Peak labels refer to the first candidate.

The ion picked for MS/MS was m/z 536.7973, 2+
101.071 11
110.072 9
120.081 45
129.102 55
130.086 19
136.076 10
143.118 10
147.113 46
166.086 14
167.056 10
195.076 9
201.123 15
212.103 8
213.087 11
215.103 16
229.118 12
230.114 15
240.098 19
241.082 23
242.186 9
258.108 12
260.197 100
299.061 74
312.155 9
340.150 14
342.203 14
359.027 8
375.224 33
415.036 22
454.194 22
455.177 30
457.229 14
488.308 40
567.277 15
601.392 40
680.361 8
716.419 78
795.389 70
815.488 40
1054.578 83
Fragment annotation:
* 147.113 = y1
* 260.197 = y2
* 375.224 = y3
* 488.308 = y4
* 601.392 = y5
* 716.419 = y6
* 815.488 = y7
* 258.108 = b2
* 129.102 = y1-18
* 130.086 = y1-17
* 242.186 = y2-18
* 240.098 = b2-18
* 241.082 = b2-17
* 340.150 = b3-17
* 454.194 = b4-18
* 455.177 = b4-17
* 567.277 = b5-18
* 680.361 = b6-18
* 795.389 = b7-18
* 101.071 = a1
* 230.114 = a2
* 201.123 = int(EV-28)
* 215.103 = int(VD)
* 229.118 = int(EV)
* 342.203 = int(DIL)
* 457.229 = int(EVDI)
Top hit: QEVDILDLK
Estimated confidence: 99%
Formula: C47H81N11O17
Monoisotopic mass: 1071.5812 Da
Precursor mass error: -1.1 ppm
Share of listed intensity explained: 71%
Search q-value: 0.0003
Source protein: Kinesin-like protein KIF15 (KIF15, Q9NS87)
Position in protein: 1036-1044
Organism: Homo sapiens
Order not fixed by the main ion series: Q1-E2

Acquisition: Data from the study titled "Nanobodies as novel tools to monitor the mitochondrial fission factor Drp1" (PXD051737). Sample from Homo sapiens. Sample conditions: strain: HEK293; material: cell lysate pull-down (bound fraction); extract: nanotrap immunoprecipitation. Protease used: trypsin. The mass spectrometer used for acquisition was Q Exactive HF. These are deconvoluted peaks, so an ion of higher charge, the precursor included, can appear at its 1+ m/z.